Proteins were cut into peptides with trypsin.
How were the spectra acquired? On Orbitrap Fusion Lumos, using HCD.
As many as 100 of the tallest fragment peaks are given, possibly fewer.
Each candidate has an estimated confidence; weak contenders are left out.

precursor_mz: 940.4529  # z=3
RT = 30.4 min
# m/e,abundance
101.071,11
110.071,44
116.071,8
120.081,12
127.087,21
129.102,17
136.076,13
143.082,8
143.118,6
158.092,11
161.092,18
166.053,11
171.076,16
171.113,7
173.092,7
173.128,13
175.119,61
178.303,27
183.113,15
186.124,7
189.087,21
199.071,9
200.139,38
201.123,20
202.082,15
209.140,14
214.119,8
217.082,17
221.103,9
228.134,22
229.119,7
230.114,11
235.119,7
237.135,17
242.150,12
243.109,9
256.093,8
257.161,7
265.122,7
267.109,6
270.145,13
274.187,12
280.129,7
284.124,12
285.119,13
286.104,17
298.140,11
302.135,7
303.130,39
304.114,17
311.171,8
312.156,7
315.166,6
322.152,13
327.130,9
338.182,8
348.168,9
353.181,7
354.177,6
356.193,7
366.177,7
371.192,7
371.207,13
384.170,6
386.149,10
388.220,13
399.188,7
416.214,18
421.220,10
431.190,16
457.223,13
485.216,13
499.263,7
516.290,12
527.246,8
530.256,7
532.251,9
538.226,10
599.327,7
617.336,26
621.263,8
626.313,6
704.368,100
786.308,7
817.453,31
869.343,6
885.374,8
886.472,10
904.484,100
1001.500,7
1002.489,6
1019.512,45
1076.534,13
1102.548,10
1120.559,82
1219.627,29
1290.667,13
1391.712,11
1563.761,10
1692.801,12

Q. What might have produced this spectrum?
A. TSNIQVTM[Oxidation]HVEGDTAVTDSISTQNVR
Probability: 99%

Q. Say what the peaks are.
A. y(1) +R (175.119); y(2) +V (274.187); y(4) +QN (516.290); y(5) +T (617.336); y(6) +S (704.368); y(7) +I (817.453); y(8) +S (904.484); y(9) +D (1019.512); y(10) +T (1120.559); y(11) +V (1219.627); y(12) +A (1290.667); y(13) +T (1391.712); y(15) +GD (1563.761); y(16) +E (1692.801); b(2) +TS (189.087); b(3) +N (303.130); b(4) +I (416.214); y(1)-NH3 (158.092); y(2)-NH3 (257.161); y(3)-NH3 (371.207); y(4)-NH3 (499.263); y(5)-H2O (599.327); y(8)-H2O (886.472); y(9)-H2O (1001.500); y(9)-NH3 (1002.489); y(10)-H2O (1102.548); b(2)-H2O (171.076); b(3)-H2O (285.119); b(3)-NH3 (286.104); b(4)-NH3 (399.188); b(5)-NH3 (527.246); b(6)-NH3 (626.313); a(2) (161.092); a(4) (388.220); internal AV-CO (143.118); internal AV (171.113); internal TA (173.092); internal VT-CO (173.128); internal VT-H2O (183.113); internal NV-CO (186.124); internal DT-H2O (199.071); internal NI-CO (200.139); internal VT (201.123); internal SN (202.082); internal HV-CO (209.140); internal NV (214.119); internal DT (217.082); internal NI (228.134); internal VE (229.119); internal TQ (230.114); internal HV (237.135); internal IQ (242.150); internal QN (243.109); internal TDS (304.114); internal SNI (315.166); internal HVE-H2O (348.168); internal NIQ (356.193); internal HVE (366.177); internal M[Oxidation]HV (384.170); internal TM[Oxidation]H (386.149); internal STQN (431.190); internal VTM[Oxidation]H (485.216); imm(Q) (101.071); imm(H) (110.071)